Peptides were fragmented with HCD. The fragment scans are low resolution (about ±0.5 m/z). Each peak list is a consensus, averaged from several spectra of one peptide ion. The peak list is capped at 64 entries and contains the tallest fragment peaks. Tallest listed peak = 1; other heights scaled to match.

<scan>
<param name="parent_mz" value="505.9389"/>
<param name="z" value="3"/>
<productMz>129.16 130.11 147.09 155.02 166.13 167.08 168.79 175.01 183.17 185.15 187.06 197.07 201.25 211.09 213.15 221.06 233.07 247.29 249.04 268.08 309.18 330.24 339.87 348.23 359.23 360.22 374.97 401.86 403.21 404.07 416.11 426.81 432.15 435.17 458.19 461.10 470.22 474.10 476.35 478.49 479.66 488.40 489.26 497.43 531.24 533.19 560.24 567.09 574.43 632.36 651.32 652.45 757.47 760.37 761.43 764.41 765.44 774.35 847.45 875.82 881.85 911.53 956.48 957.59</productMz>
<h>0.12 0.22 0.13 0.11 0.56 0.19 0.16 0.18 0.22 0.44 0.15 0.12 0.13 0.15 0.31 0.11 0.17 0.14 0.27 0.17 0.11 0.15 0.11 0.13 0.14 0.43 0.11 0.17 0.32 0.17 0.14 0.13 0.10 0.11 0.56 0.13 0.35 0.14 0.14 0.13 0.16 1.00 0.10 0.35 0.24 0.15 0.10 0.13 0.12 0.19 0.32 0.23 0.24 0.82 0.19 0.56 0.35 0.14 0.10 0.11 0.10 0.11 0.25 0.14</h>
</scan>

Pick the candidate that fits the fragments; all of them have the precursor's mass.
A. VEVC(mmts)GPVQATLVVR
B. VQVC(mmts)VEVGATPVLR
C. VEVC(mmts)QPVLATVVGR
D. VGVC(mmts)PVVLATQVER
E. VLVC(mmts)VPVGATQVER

VLVC(mmts)VPVGATQVER, choice E. b and y ions matched: 2 for A, 2 for B, 4 for C, 5 for D and 11 for E.

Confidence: 99%
Marked peaks: 760.37 y7, 185.15 a2, 403.21 y3, 213.15 b2, 956.48 y9, 531.24 y4, 761.43 y7 iso1, 632.36 y5, 175.01 y1, 957.59 y9 iso1, 560.24 b5